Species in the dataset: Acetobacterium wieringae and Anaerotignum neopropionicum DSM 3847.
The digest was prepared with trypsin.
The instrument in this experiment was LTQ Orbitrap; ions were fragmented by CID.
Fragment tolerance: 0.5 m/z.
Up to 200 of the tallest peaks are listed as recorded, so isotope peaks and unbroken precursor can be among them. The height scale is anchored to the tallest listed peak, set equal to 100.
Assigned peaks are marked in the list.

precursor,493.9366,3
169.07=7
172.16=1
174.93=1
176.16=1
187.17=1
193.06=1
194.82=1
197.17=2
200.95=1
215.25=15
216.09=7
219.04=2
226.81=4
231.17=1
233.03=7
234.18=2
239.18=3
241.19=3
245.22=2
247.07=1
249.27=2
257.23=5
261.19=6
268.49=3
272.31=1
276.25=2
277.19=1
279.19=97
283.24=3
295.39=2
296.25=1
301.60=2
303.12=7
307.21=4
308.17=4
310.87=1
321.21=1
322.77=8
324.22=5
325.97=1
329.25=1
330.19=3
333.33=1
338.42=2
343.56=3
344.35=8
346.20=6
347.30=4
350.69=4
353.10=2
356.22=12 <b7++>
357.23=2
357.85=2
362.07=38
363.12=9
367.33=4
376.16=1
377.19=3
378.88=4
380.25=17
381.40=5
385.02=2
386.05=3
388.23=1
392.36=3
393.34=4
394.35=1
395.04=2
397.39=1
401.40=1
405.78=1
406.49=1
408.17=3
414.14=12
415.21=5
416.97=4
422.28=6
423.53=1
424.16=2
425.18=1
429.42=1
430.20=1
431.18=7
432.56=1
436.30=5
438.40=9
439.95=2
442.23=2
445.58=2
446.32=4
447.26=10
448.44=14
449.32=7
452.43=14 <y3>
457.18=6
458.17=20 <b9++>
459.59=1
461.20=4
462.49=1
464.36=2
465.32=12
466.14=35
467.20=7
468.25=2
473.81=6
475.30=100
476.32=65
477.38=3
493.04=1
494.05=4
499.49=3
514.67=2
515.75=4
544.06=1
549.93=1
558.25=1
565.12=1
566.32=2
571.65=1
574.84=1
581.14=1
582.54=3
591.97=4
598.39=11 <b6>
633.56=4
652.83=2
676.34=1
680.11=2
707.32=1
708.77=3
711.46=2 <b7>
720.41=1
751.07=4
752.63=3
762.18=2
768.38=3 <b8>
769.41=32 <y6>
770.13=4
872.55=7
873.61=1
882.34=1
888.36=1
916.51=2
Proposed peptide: IGAENIIGFLNYR (strong)
Modifications: none; Molecular formula: C68H106N18O19; Theoretical neutral mass: 1478.7882 Da; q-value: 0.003; Measured neutral mass: 1478.788 Da